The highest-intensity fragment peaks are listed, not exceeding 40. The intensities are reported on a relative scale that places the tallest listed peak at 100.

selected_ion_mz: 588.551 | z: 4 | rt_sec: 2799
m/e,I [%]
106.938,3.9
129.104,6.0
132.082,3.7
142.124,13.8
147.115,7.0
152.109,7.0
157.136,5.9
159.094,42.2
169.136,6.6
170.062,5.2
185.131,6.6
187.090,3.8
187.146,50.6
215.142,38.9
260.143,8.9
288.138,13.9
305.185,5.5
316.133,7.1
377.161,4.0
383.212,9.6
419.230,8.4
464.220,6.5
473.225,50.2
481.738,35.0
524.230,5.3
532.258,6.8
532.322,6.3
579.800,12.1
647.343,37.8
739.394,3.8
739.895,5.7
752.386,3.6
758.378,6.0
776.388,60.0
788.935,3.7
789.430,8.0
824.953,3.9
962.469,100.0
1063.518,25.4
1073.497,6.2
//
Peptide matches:
1) (pyro)-QQHFPNLDTIHNYEQDKLK (possible)
Neutral mass: 2350.175 Da
Fragment ions: 147.115 (y_1) | 752.386 (y_12^2) | 377.161 (b_3) | 524.230 (b_4) | 129.104 (y_1-18)

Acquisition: Sample conditions: material: bacterial cells; medium: meat simulation medium; time: exponential growth phase. enzyme=trypsin. Instrument: Q Exactive HF-X; fragmentation: HCD.